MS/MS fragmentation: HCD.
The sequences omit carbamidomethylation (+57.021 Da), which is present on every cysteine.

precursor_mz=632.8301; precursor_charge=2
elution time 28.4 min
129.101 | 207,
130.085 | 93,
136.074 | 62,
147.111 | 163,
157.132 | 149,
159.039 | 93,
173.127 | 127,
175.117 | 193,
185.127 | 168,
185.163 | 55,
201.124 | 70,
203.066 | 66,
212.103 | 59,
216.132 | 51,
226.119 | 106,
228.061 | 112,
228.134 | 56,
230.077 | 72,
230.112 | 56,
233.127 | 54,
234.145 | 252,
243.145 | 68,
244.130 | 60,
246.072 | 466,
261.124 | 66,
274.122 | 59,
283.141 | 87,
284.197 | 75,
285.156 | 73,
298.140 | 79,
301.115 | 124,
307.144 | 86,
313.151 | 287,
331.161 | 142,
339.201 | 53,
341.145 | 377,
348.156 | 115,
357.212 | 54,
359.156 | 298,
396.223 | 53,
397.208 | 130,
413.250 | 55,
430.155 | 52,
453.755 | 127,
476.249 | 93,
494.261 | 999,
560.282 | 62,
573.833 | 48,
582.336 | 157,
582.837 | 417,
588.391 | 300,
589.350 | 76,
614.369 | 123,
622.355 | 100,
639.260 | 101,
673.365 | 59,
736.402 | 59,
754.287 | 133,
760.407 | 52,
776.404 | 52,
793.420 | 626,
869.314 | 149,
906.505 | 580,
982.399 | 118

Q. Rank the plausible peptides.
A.
1. [Carbamyl]-DSILGNKPYSK - secure, 99%

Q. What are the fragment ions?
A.
147.111 y1
234.145 y2
397.208 y3
494.261 y4
622.355 y5
736.402 y6
793.420 y7
906.505 y8
453.755 y8^2
159.039 b1
246.072 b2
359.156 b3
129.101 y1-18
130.085 y1-17
216.132 y2-18
476.249 y4-18
228.061 b2-18
341.145 b3-18
331.161 a3
173.127 int. SI-28
201.124 int. SI
233.127 int. PY-28
243.145 int. NK
261.124 int. PY
284.197 int. ILG
285.156 int. LGN
348.156 int. PYS
413.250 int. LGNK
136.074 Y immonium

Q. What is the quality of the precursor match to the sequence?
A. Calculation gives m/z 632.8302, hence an error of -0.2 ppm.

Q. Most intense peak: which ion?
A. Peak at m/z 494.261, assigned y4: the last 4 residues (PYSK), charge 1+.